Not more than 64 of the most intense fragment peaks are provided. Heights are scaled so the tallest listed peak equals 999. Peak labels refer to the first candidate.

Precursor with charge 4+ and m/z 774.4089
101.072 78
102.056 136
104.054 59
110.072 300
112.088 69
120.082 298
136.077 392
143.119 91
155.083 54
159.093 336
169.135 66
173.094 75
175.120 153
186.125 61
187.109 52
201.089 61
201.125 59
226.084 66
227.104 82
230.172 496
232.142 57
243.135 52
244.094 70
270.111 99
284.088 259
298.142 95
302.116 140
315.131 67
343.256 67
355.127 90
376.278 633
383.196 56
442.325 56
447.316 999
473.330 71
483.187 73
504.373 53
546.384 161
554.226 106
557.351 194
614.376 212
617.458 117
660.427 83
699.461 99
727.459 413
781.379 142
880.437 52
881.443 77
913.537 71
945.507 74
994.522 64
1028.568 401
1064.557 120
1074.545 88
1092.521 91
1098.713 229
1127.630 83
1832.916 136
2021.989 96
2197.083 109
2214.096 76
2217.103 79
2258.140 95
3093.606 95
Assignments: imm Q (101.07), imm E (102.06), imm M (104.05), imm H (110.07), imm Y (136.08), internal-TA-H2O (155.08), imm W (159.09), internal-TA (173.09), internal-AE (201.09), internal-EN-H2O (226.08), tag ion (230.17), internal-EN (244.09), internal-WD (302.12), internal-AEN (315.13), b1 (343.26), y1 (376.28), b2 (442.33), y2 (447.32), y3 (546.38), b3 (557.35), b4 (614.38), y4 (660.43), a5 (699.46), b5 (727.46), b6 (913.54), b7 (1028.57), b8 (1127.63), b13 (1832.92), b17-H2O (2217.10)
Assignment: (tmt)-IVDGLWDVYNQYHMGITAENVAK(tmt) (prob. 50%); alternatively (tmt)-LVDGLWDVYNQYHMGITAENVAK(tmt) (prob. 50%)
Leucine and isoleucine cannot be told apart here.

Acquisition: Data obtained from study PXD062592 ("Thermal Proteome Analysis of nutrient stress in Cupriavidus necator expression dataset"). The sample analysed here came from Cupriavidus necator H16. Experimental condition: strain: H16; material: cells. The digestion used trypsin. The experiment used Q Exactive as its mass spectrometer. These are deconvoluted peaks, so an ion of higher charge, the precursor included, can appear at its 1+ m/z.